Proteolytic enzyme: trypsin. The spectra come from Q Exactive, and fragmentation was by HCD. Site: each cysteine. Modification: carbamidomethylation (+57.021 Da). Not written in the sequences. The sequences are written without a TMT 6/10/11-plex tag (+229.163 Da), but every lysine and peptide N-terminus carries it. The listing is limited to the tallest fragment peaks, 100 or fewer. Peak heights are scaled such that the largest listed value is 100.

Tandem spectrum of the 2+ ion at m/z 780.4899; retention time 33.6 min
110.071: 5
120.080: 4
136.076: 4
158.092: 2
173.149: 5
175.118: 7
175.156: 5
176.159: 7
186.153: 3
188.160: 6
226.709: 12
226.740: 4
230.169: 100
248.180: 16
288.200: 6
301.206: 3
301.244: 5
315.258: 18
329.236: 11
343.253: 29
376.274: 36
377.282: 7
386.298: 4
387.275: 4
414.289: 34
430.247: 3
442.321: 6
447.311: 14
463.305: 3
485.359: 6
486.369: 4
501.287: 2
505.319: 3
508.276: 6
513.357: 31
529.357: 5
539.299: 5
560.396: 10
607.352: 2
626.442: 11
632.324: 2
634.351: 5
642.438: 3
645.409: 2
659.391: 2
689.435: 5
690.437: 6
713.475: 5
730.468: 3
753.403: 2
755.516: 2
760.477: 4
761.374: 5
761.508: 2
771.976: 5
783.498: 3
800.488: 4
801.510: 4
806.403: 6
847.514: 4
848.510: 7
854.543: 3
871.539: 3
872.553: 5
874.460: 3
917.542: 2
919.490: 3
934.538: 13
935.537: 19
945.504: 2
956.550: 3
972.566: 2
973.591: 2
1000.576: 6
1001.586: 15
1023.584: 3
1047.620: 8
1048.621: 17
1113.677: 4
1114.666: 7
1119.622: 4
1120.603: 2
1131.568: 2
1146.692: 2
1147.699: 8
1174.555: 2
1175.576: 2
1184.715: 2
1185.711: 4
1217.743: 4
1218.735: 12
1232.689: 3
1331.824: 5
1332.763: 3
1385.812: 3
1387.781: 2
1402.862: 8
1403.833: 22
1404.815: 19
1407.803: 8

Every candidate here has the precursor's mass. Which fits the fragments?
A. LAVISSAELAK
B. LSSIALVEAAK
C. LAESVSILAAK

Answer: A (LAVISSAELAK). The matched b and y ions number 19 for A, 6 for B and 8 for C.

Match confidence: 0.99
Peak assignments:
mz,ion
230.169,tag ion
315.258,a1
343.253,b1
376.274,y1
377.282,y1 13C
386.298,a2
414.289,b2
447.311,y2
485.359,a3
486.369,a3 13C
513.357,b3
560.396,y3
626.442,b4
689.435,y4
713.475,b5
760.477,y5
771.976,precursor-NH3++
847.514,y6
871.539,b7
934.538,y7
1000.576,b8
1047.620,y8
1113.677,b9
1146.692,y9
1184.715,b10
1217.743,y10